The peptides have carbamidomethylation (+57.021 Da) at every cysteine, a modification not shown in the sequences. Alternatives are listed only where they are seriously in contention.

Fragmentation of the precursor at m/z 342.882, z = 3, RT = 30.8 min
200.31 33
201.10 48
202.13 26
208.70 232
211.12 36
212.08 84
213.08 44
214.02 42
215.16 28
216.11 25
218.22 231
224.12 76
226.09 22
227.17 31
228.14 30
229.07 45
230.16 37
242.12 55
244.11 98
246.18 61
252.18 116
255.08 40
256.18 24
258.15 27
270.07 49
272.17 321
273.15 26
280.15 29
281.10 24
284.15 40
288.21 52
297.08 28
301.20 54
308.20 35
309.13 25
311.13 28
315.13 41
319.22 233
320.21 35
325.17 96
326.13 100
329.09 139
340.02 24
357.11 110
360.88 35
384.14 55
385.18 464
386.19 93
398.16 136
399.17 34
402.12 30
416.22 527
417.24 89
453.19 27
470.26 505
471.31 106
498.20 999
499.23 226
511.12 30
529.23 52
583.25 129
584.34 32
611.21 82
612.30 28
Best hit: RDLLLPTAK
Reliability: 99%
Alternatives: n/a
Monoisotopic mass: 1025.6233 Da; Intensity explained: 57%; Bonds covered: 6 of 8; Protein match: Protein AroA(G) (aroA, P39912); Neutral mass: 1025.624 Da
Assignments:
- y2+, 218.22
- y3+, 319.22
- y4+, 416.22
- y4++, 208.70
- y5+, 529.23
- b2+, 272.17
- b3+, 385.18
- b4+, 498.20
- b5+, 611.21
- a2+, 244.11
- a3+, 357.11
- b3+ isotope, 386.19
- y4+ isotope, 417.24
- b4+ isotope, 499.23
- b5+ isotope, 612.30

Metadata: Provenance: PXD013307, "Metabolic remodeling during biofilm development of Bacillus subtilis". Sample origin: Bacillus subtilis subsp. subtilis NCIB 3610 = ATCC 6051 = DSM 10. Recorded for this sample: strain: NCIB 3610; material: pellicle biofilm cells; time: 28 h. Protein digestion was performed with trypsin. The technique used to fragment the peptides was HCD. The fragment scans are low resolution (about ±0.5 m/z).